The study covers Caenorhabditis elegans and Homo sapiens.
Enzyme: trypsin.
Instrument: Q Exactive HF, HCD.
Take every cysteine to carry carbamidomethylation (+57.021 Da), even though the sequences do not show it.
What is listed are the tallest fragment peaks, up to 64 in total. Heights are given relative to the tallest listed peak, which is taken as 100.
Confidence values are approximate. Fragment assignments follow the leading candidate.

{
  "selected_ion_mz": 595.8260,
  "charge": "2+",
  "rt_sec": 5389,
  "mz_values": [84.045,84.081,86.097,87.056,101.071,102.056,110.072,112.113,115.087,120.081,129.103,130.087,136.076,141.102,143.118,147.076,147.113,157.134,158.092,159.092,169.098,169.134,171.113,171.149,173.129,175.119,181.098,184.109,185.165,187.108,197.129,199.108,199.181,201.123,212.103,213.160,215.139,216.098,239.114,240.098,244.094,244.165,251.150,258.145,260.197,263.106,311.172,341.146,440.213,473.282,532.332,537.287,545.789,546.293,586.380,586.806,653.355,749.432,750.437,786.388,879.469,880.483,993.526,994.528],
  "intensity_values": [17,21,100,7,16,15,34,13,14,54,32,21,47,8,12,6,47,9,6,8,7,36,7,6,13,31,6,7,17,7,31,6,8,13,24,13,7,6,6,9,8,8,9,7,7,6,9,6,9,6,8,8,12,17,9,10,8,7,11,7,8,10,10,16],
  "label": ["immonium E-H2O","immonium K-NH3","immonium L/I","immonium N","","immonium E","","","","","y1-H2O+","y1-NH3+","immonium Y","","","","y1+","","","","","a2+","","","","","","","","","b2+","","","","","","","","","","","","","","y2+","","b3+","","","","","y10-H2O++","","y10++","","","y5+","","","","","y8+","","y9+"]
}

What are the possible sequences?
VPNGGITEYIK, probability 0.99

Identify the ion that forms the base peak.
m/z 86.097 is due to immonium L/I, that is, the immonium ion of leucine or isoleucine.

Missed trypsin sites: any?
Missed cleavages: none.

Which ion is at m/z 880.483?
The annotation at m/z 880.483 is y8+, which stands for the last 8 residues (GGITEYIK), charge 1+.